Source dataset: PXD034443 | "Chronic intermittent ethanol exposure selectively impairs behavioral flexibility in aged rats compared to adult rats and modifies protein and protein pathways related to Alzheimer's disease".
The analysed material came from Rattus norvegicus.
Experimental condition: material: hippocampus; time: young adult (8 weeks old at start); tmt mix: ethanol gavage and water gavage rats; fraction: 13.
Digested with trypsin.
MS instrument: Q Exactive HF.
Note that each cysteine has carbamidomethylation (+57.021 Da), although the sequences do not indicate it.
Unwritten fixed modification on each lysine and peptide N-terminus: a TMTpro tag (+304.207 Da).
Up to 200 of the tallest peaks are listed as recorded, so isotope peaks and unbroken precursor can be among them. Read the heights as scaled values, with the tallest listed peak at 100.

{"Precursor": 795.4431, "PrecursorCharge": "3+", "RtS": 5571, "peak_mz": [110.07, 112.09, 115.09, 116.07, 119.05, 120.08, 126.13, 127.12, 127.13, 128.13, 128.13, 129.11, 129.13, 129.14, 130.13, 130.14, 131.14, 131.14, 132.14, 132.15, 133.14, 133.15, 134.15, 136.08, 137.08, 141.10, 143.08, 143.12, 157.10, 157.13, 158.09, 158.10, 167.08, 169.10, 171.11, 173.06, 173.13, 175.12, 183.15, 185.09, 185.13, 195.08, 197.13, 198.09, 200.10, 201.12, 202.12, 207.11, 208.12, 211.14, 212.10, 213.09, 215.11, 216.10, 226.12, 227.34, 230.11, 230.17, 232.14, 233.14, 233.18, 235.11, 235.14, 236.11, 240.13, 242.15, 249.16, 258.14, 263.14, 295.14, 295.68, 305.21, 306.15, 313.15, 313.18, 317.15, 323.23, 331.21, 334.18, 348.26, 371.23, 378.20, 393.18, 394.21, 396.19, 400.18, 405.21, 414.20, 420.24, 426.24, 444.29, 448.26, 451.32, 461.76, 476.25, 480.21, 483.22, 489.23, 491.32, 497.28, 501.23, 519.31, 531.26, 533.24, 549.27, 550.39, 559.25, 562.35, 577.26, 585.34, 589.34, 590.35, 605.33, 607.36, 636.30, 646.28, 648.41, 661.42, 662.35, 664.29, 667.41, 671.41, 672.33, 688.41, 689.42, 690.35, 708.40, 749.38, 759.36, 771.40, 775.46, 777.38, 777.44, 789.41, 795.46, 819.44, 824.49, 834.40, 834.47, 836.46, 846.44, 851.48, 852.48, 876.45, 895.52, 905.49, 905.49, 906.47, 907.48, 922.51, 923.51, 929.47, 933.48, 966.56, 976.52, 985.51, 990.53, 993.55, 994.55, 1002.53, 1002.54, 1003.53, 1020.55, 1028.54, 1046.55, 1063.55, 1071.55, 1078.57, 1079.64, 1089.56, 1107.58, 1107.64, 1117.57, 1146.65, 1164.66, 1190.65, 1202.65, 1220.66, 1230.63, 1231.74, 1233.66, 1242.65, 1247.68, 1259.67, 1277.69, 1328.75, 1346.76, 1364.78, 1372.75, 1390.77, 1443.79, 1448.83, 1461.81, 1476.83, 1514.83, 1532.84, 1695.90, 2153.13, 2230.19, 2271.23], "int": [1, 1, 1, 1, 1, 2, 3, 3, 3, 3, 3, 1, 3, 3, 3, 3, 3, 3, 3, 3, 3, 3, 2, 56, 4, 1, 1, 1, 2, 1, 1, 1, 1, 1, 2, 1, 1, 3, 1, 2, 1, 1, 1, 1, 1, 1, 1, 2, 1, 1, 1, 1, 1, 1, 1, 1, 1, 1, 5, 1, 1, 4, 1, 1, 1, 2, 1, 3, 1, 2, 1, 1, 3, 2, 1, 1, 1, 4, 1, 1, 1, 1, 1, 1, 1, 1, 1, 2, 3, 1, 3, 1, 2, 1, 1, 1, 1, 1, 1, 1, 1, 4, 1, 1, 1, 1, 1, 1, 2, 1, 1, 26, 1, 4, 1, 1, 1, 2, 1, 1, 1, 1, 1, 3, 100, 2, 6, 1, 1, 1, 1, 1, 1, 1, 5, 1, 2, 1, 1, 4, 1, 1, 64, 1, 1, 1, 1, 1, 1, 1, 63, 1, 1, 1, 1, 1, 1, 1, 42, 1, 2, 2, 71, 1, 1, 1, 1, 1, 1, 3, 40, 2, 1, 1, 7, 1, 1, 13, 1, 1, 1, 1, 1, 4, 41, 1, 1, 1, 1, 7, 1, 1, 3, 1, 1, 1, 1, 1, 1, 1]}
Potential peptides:
* DVAVYAALGLSPSQTYIVGR [99%]
PTMs: only the fixed ones
Molecular formula: C102[13C]7H175N25[15N]2O32
Monoisotopic mass: 2383.3072 Da
Cleavages seen: 18 of 19
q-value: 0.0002
Protein: Membrane-associated phosphatidylinositol transfer protein 1 (Pitpnm1, Q5U2N3)
Location: 1126-1145
Observed mass: 2383.307 Da
Residues the ladder does not order: P12-S13
Fragment assignments:
112.09	immonium R-NH3
115.09	internal AA-CO
126.13	reporter
127.12	reporter
127.13	reporter
128.13	reporter
128.13	reporter
129.11	immonium R
129.13	reporter
129.14	reporter
130.13	reporter
130.14	reporter
131.14	reporter
131.14	reporter
132.14	reporter
132.15	reporter
133.14	reporter
133.15	reporter
134.15	reporter
136.08	immonium Y
137.08	immonium Y 13C
143.08	internal AA
143.12	internal VA-CO
157.10	internal VG
157.13	internal AL-CO
158.09	y1-NH3
158.10	internal VG 13C
167.08	internal SP-H2O
171.11	internal VA
173.13	internal LS-CO
175.12	y1
185.09	internal SP
185.13	internal AL
198.09	internal SQ-H2O
201.12	internal LS
202.12	internal QT-CO
207.11	internal YA-CO
208.12	internal YA-CO 13C
212.10	internal QT-H2O
215.11	y2-NH3
216.10	internal SQ
230.11	internal QT
232.14	y2
233.14	y2 13C
235.11	internal YA
235.14	internal VY-CO
236.11	internal YA 13C
240.13	internal GLS-H2O
242.15	internal ALG
258.14	internal GLS
263.14	internal VY
295.14	internal PSQ-H2O
305.21	tag ion
306.15	internal YAA
313.15	internal PSQ
317.15	internal SQT
331.21	y3
334.18	internal AVY
371.23	internal LGLS
378.20	internal TYI
393.18	internal QTY
400.18	internal SPSQ
405.21	internal AVYA
414.20	internal PSQT
420.24	b1
444.29	y4
480.21	internal SQTY
491.32	a2
519.31	b2
562.35	a3
577.26	internal PSQTY
590.35	b3
607.36	y5
661.42	a4
671.41	b4-H2O
689.42	b4
690.35	internal PSQTYI
708.40	y6
819.44	y7-NH3
824.49	a5
834.47	b5-H2O
836.46	y7
852.48	b5
895.52	a6
905.49	y8-H2O
906.47	y8-NH3
923.51	b6
966.56	a7
994.55	b7
1002.54	y9-H2O
1003.53	y9-NH3
1020.55	y9
1079.64	a8
1089.56	y10-H2O
1107.58	y10
1107.64	b8
1146.65	b9-H2O
1164.66	b9
1202.65	y11-H2O
1220.66	y11
1259.67	y12-H2O
1277.69	y12
1346.76	b11-H2O
1364.78	b11
1372.75	y13-H2O
1390.77	y13
1514.83	y15-H2O
1532.84	y15
1695.90	y16